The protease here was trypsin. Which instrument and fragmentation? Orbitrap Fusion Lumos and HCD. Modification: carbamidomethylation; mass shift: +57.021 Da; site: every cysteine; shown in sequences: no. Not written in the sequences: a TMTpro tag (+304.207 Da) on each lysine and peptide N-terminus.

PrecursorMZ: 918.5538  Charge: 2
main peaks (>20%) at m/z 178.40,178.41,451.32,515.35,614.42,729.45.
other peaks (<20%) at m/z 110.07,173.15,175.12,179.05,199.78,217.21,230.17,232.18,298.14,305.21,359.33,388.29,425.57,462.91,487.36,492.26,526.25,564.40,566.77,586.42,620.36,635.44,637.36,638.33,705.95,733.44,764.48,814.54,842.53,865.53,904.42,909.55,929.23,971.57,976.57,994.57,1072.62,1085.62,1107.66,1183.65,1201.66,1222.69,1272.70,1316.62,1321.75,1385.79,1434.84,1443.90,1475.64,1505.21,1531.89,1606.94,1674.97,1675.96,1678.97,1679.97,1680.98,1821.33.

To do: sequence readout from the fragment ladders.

The precursor is at m/z 918.5538, its charge is 2+, and its neutral mass is 1835.093 Da.

y series | from C-terminus | start H2O + H+ (19.018):
y1 451.32: +432.30 = K(+304.21)
y2 564.40: +113.08 = L/I
y3 635.44: +71.04 = A
y4 764.48: +129.04 = E
y5 865.53: +101.05 = T
y6 994.57: +129.04 = E
y7 1107.66: +113.09 = L/I
y8 1222.69: +115.03 = D
y9 1321.75: +99.06 = V
y10 1434.84: +113.09 = L/I
Gap from the last y ion to MH+: 401.26 = P with the terminal +304.21

The b series goes from the N-terminus, and its starting value is a proton (1.007):
b2 515.35: +514.34 = perhaps L/I + P, after taking off the terminal +304.21 (order unknown)
b3 614.42: +99.07 = V
b4 729.45: +115.03 = D
b5 842.53: +113.08 = L/I
b6 971.57: +129.04 = E
b7 1072.62: +101.05 = T
b8 1201.66: +129.04 = E
b9 1272.70: +71.04 = A
b10 1385.79: +113.09 = L/I
Remainder from the last b ion to MH+ minus water: 432.30 = K(+304.21)

The matched peptide is PLVDIETEALK, calculated mass 1835.090 Da. The mass differences alone cannot distinguish L from I.

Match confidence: 0.99
Identified fragments: 451.32 y1; 564.40 y2; 635.44 y3; 764.48 y4; 865.53 y5; 994.57 y6; 1107.66 y7; 1222.69 y8; 1321.75 y9; 1434.84 y10; 515.35 b2; 614.42 b3; 729.45 b4; 842.53 b5; 971.57 b6; 1072.62 b7; 1201.66 b8; 1272.70 b9; 1385.79 b10; 976.57 y6-18; 1183.65 b8-18; 487.36 a2; 586.42 a3; 909.55 precursor-18^2; 305.21 intact tag